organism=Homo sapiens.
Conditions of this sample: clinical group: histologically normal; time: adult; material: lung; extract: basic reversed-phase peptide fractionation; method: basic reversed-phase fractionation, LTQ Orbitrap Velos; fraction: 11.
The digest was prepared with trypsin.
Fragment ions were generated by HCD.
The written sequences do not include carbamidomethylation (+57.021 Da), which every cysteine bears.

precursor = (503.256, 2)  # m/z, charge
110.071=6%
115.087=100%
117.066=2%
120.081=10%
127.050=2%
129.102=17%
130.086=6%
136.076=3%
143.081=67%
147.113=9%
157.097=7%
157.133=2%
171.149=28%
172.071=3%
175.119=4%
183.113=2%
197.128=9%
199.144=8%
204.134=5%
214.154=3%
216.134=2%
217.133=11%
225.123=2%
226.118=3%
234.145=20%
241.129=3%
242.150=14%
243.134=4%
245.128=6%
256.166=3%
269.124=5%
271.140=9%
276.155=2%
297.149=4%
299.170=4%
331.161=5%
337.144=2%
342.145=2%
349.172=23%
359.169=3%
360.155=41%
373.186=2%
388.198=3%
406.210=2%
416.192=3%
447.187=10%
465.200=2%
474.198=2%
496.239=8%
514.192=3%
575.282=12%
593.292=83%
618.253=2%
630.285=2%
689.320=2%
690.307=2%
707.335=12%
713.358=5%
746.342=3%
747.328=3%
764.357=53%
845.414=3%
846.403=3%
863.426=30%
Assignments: {"y1 +K": 147.113, "y2 +S": 234.145, "y3 +D": 349.172, "y4 +F": 496.239, "y5 +P": 593.292, "y5(2+)": 297.149, "y6 +N": 707.335, "y7 +G": 764.357, "y8 +V": 863.426, "b1 +(+43.01)-V": 143.081, "b2 +V": 242.150, "b3 +G": 299.170, "y1-H2O": 129.102, "y1-NH3": 130.086, "y2-H2O": 216.134, "y3-H2O": 331.161, "y5-H2O": 575.282, "y6-H2O": 689.320, "y6-NH3": 690.307, "y7-H2O": 746.342, "y7-NH3": 747.328, "y8-H2O": 845.414, "y8-NH3": 846.403, "a1": 115.087, "a2": 214.154, "internal-VG": 157.097, "internal-GN": 172.071, "internal-PF-CO": 217.133, "internal-PF": 245.128, "internal-GNP": 269.124, "internal-VGN": 271.140, "internal-NPF": 359.169, "internal-PFD": 360.155, "internal-GNPF": 416.192, "internal-PFDS": 447.187, "internal-NPFD": 474.198, "Imm-F": 120.081}
Match: (+43.01)-VVGNPFDSK
Estimated probability: 99%
Mods: carbamylation on the N-terminus; Intensity explained: 84%; Bonds covered: 8 of 8; Source protein: Aldehyde dehydrogenase, mitochondrial (ALDH2, P05091); Residues the ladder does not order: none